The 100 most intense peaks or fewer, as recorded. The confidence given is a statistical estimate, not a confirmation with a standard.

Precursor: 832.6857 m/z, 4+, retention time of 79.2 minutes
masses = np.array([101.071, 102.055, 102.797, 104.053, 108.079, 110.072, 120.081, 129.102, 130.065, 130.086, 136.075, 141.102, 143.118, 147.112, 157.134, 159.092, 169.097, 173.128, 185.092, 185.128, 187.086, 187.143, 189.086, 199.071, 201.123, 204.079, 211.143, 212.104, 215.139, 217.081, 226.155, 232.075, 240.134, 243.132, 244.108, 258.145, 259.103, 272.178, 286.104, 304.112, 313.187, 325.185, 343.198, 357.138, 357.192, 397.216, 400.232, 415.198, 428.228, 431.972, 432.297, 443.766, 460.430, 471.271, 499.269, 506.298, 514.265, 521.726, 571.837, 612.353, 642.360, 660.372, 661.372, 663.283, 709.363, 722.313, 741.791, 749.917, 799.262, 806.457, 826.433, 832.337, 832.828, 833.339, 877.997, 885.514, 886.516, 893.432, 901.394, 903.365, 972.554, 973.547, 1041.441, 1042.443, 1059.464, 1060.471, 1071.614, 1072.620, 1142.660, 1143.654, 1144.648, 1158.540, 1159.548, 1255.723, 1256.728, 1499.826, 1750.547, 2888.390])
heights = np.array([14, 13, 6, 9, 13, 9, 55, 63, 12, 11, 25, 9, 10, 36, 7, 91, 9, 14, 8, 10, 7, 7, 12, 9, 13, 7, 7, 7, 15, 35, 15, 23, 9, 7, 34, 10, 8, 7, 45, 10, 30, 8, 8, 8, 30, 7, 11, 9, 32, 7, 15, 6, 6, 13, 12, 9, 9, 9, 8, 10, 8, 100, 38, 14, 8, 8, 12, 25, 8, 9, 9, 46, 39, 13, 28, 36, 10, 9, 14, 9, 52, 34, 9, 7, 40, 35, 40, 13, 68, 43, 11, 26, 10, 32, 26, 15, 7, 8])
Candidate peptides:
- GSNMFNHLSAVSESIAALGWIAVSPKPGPYVK, 90%
Calculated mass: 3326.7122 Da
Cleavages seen: 14 of 31
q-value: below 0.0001
Source protein: Adenylyl cyclase-associated protein 2 (Cap2, Q9CYT6)
Taxon: Mus musculus
Neutral mass: 3326.714 Da
Ion assignments: 102.055 (imm(E)), 104.053 (imm(M)), 110.072 (imm(H)), 120.081 (imm(F)), 129.102 (y1-H2O+), 130.086 (y1-NH3+), 136.075 (imm(Y)), 147.112 (y1+), 157.134 (IA-CO internal), 159.092 (imm(W)), 173.128 (LS-CO internal), 185.092 (SP internal), 185.128 (IA internal), 189.086 (SE-CO internal), 199.071 (SE-H2O internal), 201.123 (LS internal), 217.081 (SE internal), 226.155 (PK internal), 240.134 (SAV-H2O internal), 244.108 (GW internal), 258.145 (SAV internal), 259.103 (b3+), 286.104 (SES-H2O internal), 304.112 (SES internal), 313.187 (SPK internal), 343.198 (SIAA internal), 357.192 (LGW internal), 415.198 (PGPY internal), 428.228 (ALGW internal), 506.298 (y4+), 514.265 (PGPYV internal), 521.726 (b10-NH3++), 571.837 (y11++), 660.372 (y6+), 661.372 (y6+ 13C), 722.313 (b14-H2O++), 749.917 (y14++), 806.457 (y15++), 885.514 (y8+), 886.516 (y8+ 13C), 901.394 (b8+), 972.554 (y9+), 1041.441 (b10-H2O+), 1042.443 (b10-H2O+ 13C), 1059.464 (b10+), 1060.471 (b10+ 13C), 1071.614 (y10+), 1072.620 (y10+ 13C), 1142.660 (y11+), 1143.654 (y11+ 13C), 1144.648 (y11+ 13C2), 1158.540 (b11+), 1159.548 (b11+ 13C), 1255.723 (y12+), 1256.728 (y12+ 13C)

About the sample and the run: Sample species: Mus musculus. Experimental condition: strain: C57BL/6J; material: hippocampus; time: 7 days after status epilepticus induction. Proteolysis was carried out with trypsin. Data acquired on Q Exactive.